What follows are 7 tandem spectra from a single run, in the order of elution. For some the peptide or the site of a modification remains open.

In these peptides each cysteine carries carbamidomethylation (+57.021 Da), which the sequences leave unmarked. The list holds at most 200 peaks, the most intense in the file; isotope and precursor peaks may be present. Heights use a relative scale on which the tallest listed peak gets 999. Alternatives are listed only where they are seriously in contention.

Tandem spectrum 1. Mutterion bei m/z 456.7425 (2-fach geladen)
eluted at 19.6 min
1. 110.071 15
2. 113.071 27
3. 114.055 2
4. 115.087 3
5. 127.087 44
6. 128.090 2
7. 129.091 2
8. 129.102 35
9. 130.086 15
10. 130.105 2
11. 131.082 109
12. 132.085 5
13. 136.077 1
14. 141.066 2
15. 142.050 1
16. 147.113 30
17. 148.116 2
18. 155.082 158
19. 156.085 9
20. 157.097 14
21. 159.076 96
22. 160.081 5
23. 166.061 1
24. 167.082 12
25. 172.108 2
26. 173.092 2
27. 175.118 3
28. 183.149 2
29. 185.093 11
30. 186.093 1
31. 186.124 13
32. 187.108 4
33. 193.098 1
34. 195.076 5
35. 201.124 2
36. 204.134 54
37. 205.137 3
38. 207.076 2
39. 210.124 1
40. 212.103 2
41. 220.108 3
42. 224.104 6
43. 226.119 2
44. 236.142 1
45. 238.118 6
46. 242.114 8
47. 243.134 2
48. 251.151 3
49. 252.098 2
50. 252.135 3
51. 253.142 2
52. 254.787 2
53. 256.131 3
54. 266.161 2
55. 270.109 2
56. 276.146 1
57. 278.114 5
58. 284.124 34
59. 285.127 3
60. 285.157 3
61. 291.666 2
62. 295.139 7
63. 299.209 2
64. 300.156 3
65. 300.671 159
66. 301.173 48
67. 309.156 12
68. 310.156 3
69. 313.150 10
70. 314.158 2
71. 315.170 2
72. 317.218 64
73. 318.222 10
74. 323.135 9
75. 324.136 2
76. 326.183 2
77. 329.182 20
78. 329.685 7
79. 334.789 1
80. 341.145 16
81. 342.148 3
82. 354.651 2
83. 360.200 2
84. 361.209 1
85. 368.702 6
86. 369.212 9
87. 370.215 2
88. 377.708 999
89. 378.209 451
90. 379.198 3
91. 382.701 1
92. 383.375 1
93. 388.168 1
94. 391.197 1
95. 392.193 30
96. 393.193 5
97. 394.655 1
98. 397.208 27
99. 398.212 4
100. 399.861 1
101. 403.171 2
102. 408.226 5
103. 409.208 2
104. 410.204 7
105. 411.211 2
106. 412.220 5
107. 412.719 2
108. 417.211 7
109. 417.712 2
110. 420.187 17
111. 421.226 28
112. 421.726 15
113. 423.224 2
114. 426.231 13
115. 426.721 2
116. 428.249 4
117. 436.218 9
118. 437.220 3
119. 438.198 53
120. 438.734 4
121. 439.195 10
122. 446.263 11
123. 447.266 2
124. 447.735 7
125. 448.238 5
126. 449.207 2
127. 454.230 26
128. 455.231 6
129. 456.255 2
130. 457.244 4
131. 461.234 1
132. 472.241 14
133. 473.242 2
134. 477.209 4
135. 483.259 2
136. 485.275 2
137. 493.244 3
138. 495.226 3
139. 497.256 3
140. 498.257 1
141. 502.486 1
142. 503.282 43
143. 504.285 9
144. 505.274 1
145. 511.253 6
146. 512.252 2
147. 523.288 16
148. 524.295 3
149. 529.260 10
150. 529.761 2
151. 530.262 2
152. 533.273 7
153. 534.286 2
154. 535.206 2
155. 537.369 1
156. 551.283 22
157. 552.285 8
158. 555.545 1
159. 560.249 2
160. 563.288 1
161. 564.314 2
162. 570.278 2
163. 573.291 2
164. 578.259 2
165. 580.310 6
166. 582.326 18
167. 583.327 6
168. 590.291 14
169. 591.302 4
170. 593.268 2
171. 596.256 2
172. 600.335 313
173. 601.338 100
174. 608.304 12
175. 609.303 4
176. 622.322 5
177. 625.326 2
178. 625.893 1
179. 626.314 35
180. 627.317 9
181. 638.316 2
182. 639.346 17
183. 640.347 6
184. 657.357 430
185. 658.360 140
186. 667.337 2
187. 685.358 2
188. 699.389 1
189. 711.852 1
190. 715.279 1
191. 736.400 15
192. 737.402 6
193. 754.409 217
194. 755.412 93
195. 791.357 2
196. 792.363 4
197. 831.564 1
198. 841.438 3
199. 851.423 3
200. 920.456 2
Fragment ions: 147.113 is y1 +K; 204.134 is y2 +G; 317.218 is y3 +L; 446.263 is y4 +E; 503.282 is y5 +G; 600.335 is y6 +P; 300.671 is y6++; 657.357 is y7 +G; 329.182 is y7++; 754.409 is y8 +P; 377.708 is y8++; 841.438 is y9 +S; 421.226 is y9++; 159.076 is b2 +AS; 256.131 is b3 +P; 313.150 is b4 +G; 410.204 is b5 +P; 129.102 is y1-H2O; 130.086 is y1-NH3; 186.124 is y2-H2O; 187.108 is y2-NH3; 299.209 is y3-H2O; 428.249 is y4-H2O; 485.275 is y5-H2O; 582.326 is y6-H2O; 291.666 is y6-H2O++; 639.346 is y7-H2O; 736.400 is y8-H2O; 368.702 is y8-H2O++; 412.220 is y9-H2O++; 141.066 is b2-H2O; 238.118 is b3-H2O; 295.139 is b4-H2O; 392.193 is b5-H2O; 578.259 is b7-H2O; 131.082 is a2; 285.157 is a4; 447.735 is precursor-H2O++; 127.087 is int PG-CO; 155.082 is int PG; 157.097 is int SP-CO; 167.082 is int SP-H2O; 185.093 is int SP; 212.103 is int GPG; 224.104 is int SPG-H2O; 242.114 is int SPG; 243.134 is int EL; 252.135 is int PGP; 284.124 is int PGE; 300.156 is int GEL; 309.156 is int PGPG; 341.145 is int GPGE; 397.208 is int PGEL; 438.198 is int PGPGE; 454.230 is int PGELG; 551.283 is int PGPGEL; 128.090 is int PG-CO iso1; 130.105 is y1-H2O iso1; 132.085 is a2 iso1; 148.116 is y1 iso1; 156.085 is int PG iso1; 160.081 is b2 iso1; 205.137 is y2 iso1; 285.127 is int PGE iso1; 301.173 is y6++ iso1; 310.156 is int PGPG iso1; 318.222 is y3 iso1; 329.685 is y7++ iso1; 342.148 is int GPGE iso1; 378.209 is y8++ iso1; 393.193 is b5-H2O iso1; 398.212 is int PGEL iso1; 411.211 is b5 iso1; 412.719 is y9-H2O++ iso1; 421.726 is y9++ iso1; 447.266 is y4 iso1; 448.238 is precursor-H2O++ iso1; 455.231 is int PGELG iso1; 504.285 is y5 iso1; 552.285 is int PGPGEL iso1; 583.327 is y6-H2O iso1; 601.338 is y6 iso1; 640.347 is y7-H2O iso1; 658.360 is y7 iso1; 737.402 is y8-H2O iso1; 755.412 is y8 iso1
Peptide: ASPGPGELGK, probability 99%
Monoisotopic mass: 911.4712 Da

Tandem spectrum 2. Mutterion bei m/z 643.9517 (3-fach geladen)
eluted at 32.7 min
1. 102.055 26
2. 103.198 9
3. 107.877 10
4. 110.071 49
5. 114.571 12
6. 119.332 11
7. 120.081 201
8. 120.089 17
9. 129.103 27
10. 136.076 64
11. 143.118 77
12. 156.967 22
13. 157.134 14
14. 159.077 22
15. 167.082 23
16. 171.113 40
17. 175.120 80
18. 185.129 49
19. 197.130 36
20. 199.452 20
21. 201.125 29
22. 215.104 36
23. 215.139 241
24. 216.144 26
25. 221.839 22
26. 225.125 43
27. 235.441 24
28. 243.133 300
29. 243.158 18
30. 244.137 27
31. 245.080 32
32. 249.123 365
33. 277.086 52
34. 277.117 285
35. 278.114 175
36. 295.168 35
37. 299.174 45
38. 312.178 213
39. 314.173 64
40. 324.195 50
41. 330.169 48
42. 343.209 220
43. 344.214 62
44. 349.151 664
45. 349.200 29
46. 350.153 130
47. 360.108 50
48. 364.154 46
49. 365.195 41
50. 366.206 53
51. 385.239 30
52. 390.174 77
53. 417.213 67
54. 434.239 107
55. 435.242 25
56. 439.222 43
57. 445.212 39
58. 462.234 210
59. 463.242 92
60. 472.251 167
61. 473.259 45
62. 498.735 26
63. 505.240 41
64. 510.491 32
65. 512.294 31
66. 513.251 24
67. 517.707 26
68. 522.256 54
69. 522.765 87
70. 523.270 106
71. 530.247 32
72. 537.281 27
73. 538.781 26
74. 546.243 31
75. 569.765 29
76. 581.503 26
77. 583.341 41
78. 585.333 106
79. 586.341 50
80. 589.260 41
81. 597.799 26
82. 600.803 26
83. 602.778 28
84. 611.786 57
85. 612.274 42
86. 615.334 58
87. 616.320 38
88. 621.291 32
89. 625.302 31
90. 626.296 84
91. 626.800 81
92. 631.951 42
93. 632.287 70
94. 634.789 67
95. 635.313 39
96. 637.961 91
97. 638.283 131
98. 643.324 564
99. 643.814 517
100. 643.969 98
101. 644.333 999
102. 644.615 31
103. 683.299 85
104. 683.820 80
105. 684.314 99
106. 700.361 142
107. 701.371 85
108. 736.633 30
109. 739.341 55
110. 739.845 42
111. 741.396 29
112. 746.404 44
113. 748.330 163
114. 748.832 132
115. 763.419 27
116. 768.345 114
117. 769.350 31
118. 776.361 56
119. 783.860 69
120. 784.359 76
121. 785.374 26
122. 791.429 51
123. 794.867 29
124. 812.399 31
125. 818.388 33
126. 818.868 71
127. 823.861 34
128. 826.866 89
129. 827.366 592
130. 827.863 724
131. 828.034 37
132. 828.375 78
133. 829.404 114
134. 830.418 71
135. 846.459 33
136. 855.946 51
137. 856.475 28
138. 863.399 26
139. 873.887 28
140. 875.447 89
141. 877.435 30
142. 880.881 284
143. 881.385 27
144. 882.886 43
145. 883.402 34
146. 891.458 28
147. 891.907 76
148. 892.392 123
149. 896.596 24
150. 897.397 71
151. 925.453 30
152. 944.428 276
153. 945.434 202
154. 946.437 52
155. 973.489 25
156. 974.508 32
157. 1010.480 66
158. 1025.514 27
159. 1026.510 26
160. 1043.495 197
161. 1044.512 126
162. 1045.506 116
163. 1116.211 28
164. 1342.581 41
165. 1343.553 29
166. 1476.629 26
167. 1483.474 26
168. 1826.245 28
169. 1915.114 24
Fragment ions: 175.120 is y1 +R; 312.178 is y2 +H; 785.374 is y6; 505.240 is y8++ +SH; 569.765 is y9++ +E; 626.296 is y10++ +L; 683.820 is y11++ +D; 748.330 is y12++ +E; 783.860 is y13++ +A; 827.366 is y14++ +S; 891.907 is y15++ +E; 277.117 is b2 +FE; 364.154 is b3 +S; 768.345 is y6-NH3; 739.341 is y12-H2O++; 818.868 is y14-NH3++; 882.886 is y15-H2O++; 249.123 is a2; 637.961 is precursor-H2O+++; 638.283 is precursor-NH3+++; 330.169 is int LES; 102.055 is Imm-E; 110.071 is Imm-H; 120.081 is Imm-F; 626.800 is y10++ iso1; 739.845 is y12-H2O++ iso1; 748.832 is y12++ iso1; 769.350 is y6-NH3 iso1; 784.359 is y13++ iso1; 827.863 is y14++ iso1
Peptide: FESAEDLESHMQVDHR, probability 99%
Monoisotopic mass: 1928.8323 Da

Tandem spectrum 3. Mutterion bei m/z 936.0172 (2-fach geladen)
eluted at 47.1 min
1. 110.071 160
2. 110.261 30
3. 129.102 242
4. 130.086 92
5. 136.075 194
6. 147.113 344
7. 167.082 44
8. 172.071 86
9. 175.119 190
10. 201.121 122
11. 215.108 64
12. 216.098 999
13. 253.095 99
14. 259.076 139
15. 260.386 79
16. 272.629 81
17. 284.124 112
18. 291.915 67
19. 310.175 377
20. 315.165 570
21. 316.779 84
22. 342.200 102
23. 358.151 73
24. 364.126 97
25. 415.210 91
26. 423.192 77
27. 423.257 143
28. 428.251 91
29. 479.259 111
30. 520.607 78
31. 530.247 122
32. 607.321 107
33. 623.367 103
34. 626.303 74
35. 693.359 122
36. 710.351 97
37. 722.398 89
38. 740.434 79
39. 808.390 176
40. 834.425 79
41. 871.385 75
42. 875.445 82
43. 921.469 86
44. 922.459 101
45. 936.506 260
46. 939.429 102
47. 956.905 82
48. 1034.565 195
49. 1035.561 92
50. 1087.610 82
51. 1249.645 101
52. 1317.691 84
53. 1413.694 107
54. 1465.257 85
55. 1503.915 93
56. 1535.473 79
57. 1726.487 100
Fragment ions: 147.113 is y1 +K; 310.175 is y2 +Y; 423.257 is y3 +I; 623.367 is y5 +SL; 722.398 is y12++; 216.098 is b2 +TN; 315.165 is b3 +V; 428.251 is b4 +I; 693.359 is b6 +QH; 808.390 is b7 +D; 921.469 is b8 +L; 1034.565 is b9 +L; 129.102 is y1-H2O; 130.086 is y1-NH3; 1317.691 is b12-H2O; 201.121 is int SL; 253.095 is int HD; 342.200 is int DLL; 479.259 is int HDLL; 110.071 is Imm-H; 136.075 is Imm-Y; 1035.561 is b9 iso1
Peptide: TNVIQHDLLVDSLIYK, probability 99%
Monoisotopic mass: 1870.0200 Da

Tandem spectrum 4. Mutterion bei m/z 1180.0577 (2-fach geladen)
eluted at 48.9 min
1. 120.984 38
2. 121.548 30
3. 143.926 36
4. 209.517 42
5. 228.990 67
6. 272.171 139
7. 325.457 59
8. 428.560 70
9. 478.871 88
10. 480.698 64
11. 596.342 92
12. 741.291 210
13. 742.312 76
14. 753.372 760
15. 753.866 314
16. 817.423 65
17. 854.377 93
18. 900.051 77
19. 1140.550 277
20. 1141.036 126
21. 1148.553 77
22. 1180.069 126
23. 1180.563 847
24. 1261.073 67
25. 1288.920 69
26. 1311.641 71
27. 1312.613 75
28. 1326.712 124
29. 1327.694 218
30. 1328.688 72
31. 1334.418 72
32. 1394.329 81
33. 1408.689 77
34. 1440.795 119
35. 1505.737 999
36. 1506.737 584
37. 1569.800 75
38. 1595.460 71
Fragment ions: 596.342 is y6; 1311.641 is y15; 1408.689 is y16 +P; 1505.737 is y17 +P; 753.372 is y17++; 741.291 is b6; 854.377 is b7 +L; 1506.737 is y17 iso1
Peptide: DMISMYLPPGGDAADAASPLPGGR, probability 60%; or anything else, probability 40%

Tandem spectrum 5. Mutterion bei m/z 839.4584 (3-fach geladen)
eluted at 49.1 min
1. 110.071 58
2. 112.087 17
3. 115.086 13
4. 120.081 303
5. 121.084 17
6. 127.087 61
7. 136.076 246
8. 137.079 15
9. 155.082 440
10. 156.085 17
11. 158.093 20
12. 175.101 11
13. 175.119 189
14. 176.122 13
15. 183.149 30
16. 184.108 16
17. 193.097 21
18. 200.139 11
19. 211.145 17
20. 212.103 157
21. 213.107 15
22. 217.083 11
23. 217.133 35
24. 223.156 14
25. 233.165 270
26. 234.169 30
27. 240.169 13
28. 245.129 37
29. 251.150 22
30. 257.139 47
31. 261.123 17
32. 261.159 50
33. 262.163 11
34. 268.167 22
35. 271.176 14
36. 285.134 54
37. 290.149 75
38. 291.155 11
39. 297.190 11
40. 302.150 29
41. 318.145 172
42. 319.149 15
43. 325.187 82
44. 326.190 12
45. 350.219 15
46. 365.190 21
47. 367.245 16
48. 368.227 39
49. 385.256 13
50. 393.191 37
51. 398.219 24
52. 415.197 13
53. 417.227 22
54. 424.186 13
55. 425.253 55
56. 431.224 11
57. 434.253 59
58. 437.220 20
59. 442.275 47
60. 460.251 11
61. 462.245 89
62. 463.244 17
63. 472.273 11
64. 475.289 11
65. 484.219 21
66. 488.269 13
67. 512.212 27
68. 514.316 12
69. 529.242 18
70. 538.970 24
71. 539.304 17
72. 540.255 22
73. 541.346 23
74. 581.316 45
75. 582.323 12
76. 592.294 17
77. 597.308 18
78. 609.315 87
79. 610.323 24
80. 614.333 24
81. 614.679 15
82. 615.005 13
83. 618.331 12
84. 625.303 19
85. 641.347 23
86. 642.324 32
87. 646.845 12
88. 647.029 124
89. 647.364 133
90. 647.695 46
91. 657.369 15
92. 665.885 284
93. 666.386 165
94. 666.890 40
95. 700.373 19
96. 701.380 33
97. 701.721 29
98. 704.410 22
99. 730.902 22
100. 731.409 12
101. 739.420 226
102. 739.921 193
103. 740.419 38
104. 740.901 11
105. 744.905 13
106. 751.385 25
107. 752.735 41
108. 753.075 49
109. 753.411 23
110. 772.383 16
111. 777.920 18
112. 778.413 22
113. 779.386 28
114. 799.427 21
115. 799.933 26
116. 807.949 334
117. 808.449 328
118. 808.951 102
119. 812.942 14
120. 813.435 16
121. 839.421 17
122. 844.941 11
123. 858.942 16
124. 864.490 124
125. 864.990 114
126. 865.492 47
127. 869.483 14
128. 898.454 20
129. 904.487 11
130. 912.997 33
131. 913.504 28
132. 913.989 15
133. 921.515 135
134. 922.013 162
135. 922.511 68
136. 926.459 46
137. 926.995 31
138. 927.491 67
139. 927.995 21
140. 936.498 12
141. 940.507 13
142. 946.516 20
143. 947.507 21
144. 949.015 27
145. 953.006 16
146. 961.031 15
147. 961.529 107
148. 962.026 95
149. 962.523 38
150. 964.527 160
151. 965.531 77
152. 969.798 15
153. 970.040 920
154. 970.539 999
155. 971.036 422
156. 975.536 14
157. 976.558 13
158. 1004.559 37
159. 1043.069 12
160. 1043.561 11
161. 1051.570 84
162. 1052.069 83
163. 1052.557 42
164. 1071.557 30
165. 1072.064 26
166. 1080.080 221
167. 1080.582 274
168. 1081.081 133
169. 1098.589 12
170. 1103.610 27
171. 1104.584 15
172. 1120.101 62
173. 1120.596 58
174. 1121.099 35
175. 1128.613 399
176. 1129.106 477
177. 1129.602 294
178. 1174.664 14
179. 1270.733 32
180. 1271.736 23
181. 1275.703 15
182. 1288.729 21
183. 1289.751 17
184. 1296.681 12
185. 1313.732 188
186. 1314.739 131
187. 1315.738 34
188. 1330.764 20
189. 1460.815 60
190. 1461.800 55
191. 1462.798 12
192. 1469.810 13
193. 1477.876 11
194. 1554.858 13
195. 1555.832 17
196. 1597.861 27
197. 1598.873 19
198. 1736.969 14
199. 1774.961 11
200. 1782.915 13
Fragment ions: 175.119 is y1 +R; 385.256 is y3 +PI; 442.275 is y4 +G; 541.346 is y5 +V; 271.176 is y5++; 704.410 is y6 +Y; 964.527 is y8 +PY; 1330.764 is y11 +PLR; 665.885 is y11++; 739.420 is y12++ +F; 807.949 is y13++ +H; 864.490 is y14++ +L; 921.515 is y15++ +N; 970.040 is y16++ +P; 1051.570 is y17++ +Y; 1080.080 is y18++ +G; 1128.613 is y19++ +P; 752.735 is y19+++; 261.159 is b2 +LF; 158.093 is y1-NH3; 367.245 is y3-H2O; 368.227 is y3-NH3; 425.253 is y4-NH3; 947.507 is y8-NH3; 1313.732 is y11-NH3; 657.369 is y11-NH3++; 1460.815 is y12-NH3; 730.902 is y12-NH3++; 1597.861 is y13-NH3; 912.997 is y15-NH3++; 961.529 is y16-NH3++; 1120.101 is y19-NH3++; 233.165 is a2; 127.087 is int PG-CO; 155.082 is int PG; 183.149 is int PL-CO; 184.108 is int PN-CO; 211.145 is int PL; 212.103 is int PN; 217.133 is int FP-CO; 223.156 is int LH-CO; 245.129 is int FP; 251.150 is int LH; 257.139 is int HF-CO; 261.123 is int YP; 268.167 is int GPI; 285.134 is int HF; 302.150 is int FPG; 318.145 is int PGY; 325.187 is int PNL; 365.190 is int NLH; 398.219 is int LHF; 415.197 is int PGYP; 417.227 is int RPY; 424.186 is int PYY; 462.245 is int PNLH; 514.316 is int FPLR; 529.242 is int PGYPN; 609.315 is int PNLHF; 642.324 is int PGYPNL; 110.071 is Imm-H; 112.087 is Imm-R-NH3; 120.081 is Imm-F; 136.076 is Imm-Y; 121.084 is Imm-F iso1; 137.079 is Imm-Y iso1; 156.085 is int PG iso1; 176.122 is y1 iso1; 213.107 is int PN iso1; 234.169 is a2 iso1; 262.163 is b2 iso1; 319.149 is int PGY iso1; 326.190 is int PNL iso1; 610.323 is int PNLHF iso1; 666.386 is y11++ iso1; 666.890 is y11++ iso2; 731.409 is y12-NH3++ iso1; 739.921 is y12++ iso1; 740.419 is y12++ iso2; 753.075 is y19+++ iso1; 753.411 is y19+++ iso2; 808.449 is y13++ iso1; 808.951 is y13++ iso2; 864.990 is y14++ iso1; 865.492 is y14++ iso2; 913.504 is y15-NH3++ iso1; 922.013 is y15++ iso1; 922.511 is y15++ iso2; 962.026 is y16-NH3++ iso1; 962.523 is y16-NH3++ iso2; 965.531 is y8 iso1; 970.539 is y16++ iso1; 971.036 is y16++ iso2; 1052.069 is y17++ iso1; 1080.582 is y18++ iso1; 1081.081 is y18++ iso2; 1120.596 is y19-NH3++ iso1; 1121.099 is y19-NH3++ iso2; 1129.106 is y19++ iso1; 1129.602 is y19++ iso2; 1314.739 is y11-NH3 iso1; 1315.738 is y11-NH3 iso2; 1598.873 is y13-NH3 iso1
Peptide: LFPGYPNLHFPLRPYYVGPIR, probability 99%
Monoisotopic mass: 2515.3529 Da

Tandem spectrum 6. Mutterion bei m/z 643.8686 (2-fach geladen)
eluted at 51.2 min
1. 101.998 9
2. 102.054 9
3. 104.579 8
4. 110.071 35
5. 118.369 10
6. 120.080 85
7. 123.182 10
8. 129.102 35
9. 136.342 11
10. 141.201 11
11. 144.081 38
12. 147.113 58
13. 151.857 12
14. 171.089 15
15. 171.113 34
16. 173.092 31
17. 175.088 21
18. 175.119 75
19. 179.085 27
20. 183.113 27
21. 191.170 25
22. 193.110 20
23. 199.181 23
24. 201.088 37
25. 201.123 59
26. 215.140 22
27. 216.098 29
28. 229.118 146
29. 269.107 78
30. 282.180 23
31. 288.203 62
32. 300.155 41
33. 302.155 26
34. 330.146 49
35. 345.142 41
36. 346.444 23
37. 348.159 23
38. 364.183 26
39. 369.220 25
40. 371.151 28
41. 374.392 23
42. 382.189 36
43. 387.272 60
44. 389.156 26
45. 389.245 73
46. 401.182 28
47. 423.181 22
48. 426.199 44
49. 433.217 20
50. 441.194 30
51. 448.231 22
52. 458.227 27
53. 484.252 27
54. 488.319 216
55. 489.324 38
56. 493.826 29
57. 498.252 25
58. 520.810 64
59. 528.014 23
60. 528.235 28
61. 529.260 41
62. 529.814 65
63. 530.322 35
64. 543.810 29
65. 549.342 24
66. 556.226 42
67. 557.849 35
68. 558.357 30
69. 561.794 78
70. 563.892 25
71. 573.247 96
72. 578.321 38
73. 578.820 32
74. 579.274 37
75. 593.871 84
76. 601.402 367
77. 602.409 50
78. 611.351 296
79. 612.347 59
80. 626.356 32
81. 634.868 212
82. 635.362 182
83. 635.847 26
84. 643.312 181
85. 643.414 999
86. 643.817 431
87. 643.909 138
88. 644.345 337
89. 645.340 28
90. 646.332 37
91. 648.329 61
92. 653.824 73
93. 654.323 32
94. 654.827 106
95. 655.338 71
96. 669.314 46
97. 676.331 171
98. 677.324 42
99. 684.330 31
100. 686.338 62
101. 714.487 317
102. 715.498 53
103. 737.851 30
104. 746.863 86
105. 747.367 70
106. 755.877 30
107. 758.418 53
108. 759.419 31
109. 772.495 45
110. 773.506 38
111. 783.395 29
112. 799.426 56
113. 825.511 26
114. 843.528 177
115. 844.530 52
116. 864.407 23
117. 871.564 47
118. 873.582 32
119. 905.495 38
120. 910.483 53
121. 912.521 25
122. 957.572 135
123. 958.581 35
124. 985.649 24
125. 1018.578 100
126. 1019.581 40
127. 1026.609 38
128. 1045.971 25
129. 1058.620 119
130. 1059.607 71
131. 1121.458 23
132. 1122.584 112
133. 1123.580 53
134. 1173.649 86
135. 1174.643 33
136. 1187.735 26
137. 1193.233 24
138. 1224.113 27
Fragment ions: 175.119 is y1 +R; 288.203 is y2 +L; 387.272 is y3 +V; 488.319 is y4 +T; 601.402 is y5 +L; 714.487 is y6 +L; 843.528 is y7 +E; 957.572 is y8 +N; 1058.620 is y9 +T; 529.814 is y9++; 1173.649 is y10 +D; 229.118 is b2 +LD; 573.247 is b5 +TNE; 686.338 is b6 +L; 799.426 is b7 +L; 825.511 is y7-H2O; 520.810 is y9-H2O++; 578.321 is y10-H2O++; 426.199 is b4-H2O; 556.226 is b5-NH3; 669.314 is b6-NH3; 201.123 is a2; 634.868 is precursor-H2O++; 215.140 is int LT; 216.098 is int TN; 345.142 is int TNE; 458.227 is int TNEL; 102.054 is Imm-E; 489.324 is y4 iso1; 578.820 is y10-H2O++ iso1; 602.409 is y5 iso1; 844.530 is y7 iso1; 958.581 is y8 iso1; 1174.643 is y10 iso1
Peptide: LDTNELLTVLR, probability 99%
Monoisotopic mass: 1285.7242 Da

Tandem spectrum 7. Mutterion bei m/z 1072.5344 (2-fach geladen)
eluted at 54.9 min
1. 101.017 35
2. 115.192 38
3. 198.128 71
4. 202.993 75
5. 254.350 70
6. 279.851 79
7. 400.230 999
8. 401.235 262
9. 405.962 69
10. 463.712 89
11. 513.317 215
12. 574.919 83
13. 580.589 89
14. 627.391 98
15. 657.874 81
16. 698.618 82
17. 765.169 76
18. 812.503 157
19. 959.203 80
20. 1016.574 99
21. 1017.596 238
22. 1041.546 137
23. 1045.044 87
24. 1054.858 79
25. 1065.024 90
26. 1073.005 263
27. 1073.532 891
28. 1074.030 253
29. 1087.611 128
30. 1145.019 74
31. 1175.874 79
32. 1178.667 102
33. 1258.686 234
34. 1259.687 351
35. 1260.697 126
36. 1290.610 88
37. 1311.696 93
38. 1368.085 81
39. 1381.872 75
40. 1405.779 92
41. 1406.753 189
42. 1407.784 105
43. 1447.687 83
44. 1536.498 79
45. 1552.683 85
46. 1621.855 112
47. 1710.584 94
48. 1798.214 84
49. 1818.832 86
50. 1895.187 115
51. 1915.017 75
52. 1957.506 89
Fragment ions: 400.230 is y4; 513.317 is y5 +L; 812.503 is y8 +SVL; 1016.574 is y10 +GF; 1087.611 is y11 +A; 1258.686 is y13 +GN; 1405.779 is y14 +F; 401.235 is y4 iso1; 1259.687 is y13 iso1; 1260.697 is y13 iso2
Peptide: SFMSANTFGNAGFSVLLPGAR, probability 90%
Monoisotopic mass: 2143.0521 Da

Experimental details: Sample details: run type: standard. The method of fragmentation was HCD. Material: synthetic peptides.